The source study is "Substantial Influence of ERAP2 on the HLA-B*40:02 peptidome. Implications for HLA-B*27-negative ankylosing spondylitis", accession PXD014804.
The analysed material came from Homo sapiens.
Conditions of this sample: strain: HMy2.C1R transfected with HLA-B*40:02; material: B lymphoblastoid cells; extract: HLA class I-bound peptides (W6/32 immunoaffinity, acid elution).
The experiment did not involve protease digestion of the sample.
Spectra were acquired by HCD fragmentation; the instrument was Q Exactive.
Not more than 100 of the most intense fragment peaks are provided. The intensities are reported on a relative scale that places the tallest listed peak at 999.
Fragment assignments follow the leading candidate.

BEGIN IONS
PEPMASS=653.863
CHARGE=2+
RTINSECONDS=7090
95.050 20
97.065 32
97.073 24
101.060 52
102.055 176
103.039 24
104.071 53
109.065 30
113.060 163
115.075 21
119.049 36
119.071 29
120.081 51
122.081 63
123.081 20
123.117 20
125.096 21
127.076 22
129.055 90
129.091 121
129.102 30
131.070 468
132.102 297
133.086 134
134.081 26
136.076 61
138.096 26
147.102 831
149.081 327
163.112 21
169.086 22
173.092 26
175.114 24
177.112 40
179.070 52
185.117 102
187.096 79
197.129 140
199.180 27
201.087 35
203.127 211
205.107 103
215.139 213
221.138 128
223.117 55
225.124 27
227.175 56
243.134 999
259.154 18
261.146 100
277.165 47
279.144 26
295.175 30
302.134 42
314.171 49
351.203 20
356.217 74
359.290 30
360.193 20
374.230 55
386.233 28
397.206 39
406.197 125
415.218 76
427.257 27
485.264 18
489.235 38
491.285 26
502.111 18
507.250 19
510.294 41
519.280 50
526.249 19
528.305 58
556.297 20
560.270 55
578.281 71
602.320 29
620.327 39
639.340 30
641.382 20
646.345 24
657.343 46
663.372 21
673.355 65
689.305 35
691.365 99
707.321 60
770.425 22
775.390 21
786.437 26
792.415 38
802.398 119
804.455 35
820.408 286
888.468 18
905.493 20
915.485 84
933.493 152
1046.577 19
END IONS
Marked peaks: 132.102 y1; 261.146 y2; 374.230 y3; 243.134 b2; 406.197 b3; 519.280 b4; 620.327 b5; 691.365 b6; 820.408 b7; 933.493 b8; 1046.577 b9; 356.217 y3-H2O; 770.425 y7-H2O; 225.124 b2-H2O; 602.320 b5-H2O; 673.355 b6-H2O; 802.398 b7-H2O; 915.485 b8-H2O; 215.139 a2; 491.285 a4; 663.372 a6; 792.415 a7; 905.493 a8; 302.134 internal TAE; 314.171 internal AEI; 415.218 internal LTAE; 427.257 internal AEIL; 485.264 internal EILE; 102.055 immonium E; 136.076 immonium Y
Proposed peptide: LEYLTAEILEL (confident, 99%)
Monoisotopic mass: 1305.7068 Da
Intensity explained: 42%
Order taken from the database: L1-E2